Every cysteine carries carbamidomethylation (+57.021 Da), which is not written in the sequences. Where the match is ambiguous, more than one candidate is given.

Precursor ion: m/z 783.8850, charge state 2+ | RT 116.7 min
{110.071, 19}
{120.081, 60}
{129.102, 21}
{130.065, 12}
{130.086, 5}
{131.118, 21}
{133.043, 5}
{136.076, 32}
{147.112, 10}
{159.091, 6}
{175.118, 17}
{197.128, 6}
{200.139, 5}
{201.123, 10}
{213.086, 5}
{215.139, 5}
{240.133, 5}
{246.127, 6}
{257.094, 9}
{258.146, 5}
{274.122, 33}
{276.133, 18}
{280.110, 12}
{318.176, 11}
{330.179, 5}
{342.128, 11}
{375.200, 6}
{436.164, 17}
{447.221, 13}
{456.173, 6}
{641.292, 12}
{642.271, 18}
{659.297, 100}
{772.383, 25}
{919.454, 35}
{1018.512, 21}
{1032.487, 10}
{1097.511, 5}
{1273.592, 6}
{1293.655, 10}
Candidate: LCFQVFLPDENGK, 0.99
PTMs: only the fixed ones
Molecular formula: C71H107N17O21S
Theoretical neutral mass: 1565.7548 Da
Mass error: +0.4 ppm
Explained intensity: 71%
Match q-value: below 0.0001
Protein match: REL (MEDL_2397, A0A8S3PVQ6)
Position in protein: 233-245
Species: Mytilus edulis
Observed mass: 1565.755 Da
Stretches of unproven order: L1-C2, F3-Q4, P8-D9, N11-G12
Fragment ions: y1 (147.112); y3 (318.176); y4 (447.221); y6 (659.297); y7 (772.383); y8 (919.454); y9 (1018.512); y11 (1293.655); b2 (274.122); y1-H2O (129.102); y1-NH3 (130.086); y6-H2O (641.292); y6-NH3 (642.271); a2 (246.127); int PD (213.086); int FQ (276.133); int PDE (342.128); int FQV (375.200); int CFQ (436.164); int PDEN (456.173); F immonium (120.081); C(cam) immonium (133.043)

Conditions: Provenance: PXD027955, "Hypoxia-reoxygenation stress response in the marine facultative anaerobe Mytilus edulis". The sample material stems from Mytilus edulis. Sample details: material: digestive gland mitochondria; extract: phosphoprotein enrichment; treatment: hypoxia-reoxygenation (10 min anoxia, 15 min reoxygenation). Protease for the digest: trypsin. The mass spectrometer was Q Exactive.